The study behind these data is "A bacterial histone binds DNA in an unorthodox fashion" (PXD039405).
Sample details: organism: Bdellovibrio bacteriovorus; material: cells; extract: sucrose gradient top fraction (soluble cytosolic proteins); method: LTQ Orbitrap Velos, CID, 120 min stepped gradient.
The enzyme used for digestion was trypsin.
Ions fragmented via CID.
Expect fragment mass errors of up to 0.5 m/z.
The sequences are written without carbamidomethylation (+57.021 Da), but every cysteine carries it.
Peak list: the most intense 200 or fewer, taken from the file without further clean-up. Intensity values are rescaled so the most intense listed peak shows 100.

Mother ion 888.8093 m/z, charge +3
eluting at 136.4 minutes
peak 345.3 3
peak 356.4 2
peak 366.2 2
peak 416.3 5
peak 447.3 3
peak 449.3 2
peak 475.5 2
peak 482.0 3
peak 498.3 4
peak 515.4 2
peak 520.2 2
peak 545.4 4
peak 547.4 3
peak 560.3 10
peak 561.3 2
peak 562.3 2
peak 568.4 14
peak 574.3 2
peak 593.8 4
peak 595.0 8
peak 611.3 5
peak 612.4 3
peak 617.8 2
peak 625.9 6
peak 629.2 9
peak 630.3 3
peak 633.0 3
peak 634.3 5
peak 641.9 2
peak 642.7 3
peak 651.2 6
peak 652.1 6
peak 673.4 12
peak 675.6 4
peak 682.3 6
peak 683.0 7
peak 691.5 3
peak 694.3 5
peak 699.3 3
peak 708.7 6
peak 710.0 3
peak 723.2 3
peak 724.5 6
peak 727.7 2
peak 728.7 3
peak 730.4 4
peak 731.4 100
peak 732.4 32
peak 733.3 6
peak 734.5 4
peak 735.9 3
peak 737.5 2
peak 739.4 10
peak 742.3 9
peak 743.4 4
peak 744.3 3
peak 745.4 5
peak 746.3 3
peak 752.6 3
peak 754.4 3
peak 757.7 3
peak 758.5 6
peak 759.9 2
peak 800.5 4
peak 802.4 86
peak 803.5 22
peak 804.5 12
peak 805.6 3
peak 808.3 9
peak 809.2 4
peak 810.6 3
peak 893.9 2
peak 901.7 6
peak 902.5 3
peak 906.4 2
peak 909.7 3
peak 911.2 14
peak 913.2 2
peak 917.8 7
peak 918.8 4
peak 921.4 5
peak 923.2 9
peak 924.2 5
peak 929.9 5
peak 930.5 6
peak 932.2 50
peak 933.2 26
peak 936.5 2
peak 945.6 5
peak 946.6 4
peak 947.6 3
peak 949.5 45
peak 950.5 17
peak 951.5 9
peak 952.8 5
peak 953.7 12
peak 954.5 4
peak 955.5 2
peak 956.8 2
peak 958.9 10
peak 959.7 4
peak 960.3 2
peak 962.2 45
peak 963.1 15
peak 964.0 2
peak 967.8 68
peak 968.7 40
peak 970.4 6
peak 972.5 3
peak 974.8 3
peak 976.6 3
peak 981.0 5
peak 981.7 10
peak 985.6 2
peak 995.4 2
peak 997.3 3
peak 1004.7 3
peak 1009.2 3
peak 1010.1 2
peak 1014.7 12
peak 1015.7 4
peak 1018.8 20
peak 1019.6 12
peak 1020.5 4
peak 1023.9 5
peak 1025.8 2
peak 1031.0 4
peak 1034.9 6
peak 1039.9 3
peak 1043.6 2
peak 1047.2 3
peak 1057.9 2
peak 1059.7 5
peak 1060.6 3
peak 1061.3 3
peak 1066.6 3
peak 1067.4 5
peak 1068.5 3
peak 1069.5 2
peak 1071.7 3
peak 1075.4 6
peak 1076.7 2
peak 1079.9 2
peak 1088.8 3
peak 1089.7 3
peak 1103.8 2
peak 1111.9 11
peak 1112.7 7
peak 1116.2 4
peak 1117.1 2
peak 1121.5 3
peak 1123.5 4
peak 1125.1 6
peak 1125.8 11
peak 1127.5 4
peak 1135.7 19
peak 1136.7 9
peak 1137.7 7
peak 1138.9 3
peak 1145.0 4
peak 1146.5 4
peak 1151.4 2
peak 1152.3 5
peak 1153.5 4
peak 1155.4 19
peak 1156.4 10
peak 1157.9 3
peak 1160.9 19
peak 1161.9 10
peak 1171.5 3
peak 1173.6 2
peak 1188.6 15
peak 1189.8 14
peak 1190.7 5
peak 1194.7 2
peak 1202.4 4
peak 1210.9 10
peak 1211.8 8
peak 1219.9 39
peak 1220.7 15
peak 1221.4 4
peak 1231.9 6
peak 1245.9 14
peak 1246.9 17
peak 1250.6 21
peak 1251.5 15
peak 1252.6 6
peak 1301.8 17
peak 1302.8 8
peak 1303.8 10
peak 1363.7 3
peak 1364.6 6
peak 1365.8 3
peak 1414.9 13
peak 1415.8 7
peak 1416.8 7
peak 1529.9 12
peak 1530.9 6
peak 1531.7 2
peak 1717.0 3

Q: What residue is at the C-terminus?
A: R, that is, arginine.

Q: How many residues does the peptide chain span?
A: 23 residues.

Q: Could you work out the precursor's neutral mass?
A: 2663.406 Da, which is the difference m/z − 1.00728 multiplied by 3.

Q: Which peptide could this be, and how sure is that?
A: LIESWIPHIVILDWM[Oxidation]APSMAGLR
Est. probability: 99%
Lower-ranked matches: none

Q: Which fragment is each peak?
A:
y3	345.3
y4	416.3
y5	547.4
y10++	568.4
b10++	595.0
b5	629.2
b5 M+1	630.3
y6	634.3
y12-H2O++ or y18-H2O+++	673.4
y7	731.4
y7 M+1	732.4
b6	742.3
b6 M+1	743.4
y8	802.4
y8 M+1	803.5
b15-H2O++	923.2
b15++	932.2
y9	949.5
y9 M+1	950.5
y17++	962.2
b16++	967.8
b8	976.6
y18++	1018.8
y19++	1111.9
y10	1135.7
y10 M+1	1136.7
y20++	1155.4
b20++	1160.9
y21-H2O++	1210.9
y21++	1219.9
b22++	1245.9
y11	1250.6
y11 M+1	1251.5
b11	1301.8
b11 M+1	1302.8
y12	1363.7
b12	1414.9
b12 M+1	1415.8
b13	1529.9
b13 M+1	1530.9

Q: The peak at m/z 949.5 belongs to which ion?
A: m/z 949.5 is y9: the last 9 residues (MAPSMAGLR), charge 1+.

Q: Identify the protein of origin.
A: diguanylate cyclase (B9G79_16530, A0A1Z3NC59, Bdellovibrio bacteriovorus), residues 62 to 84.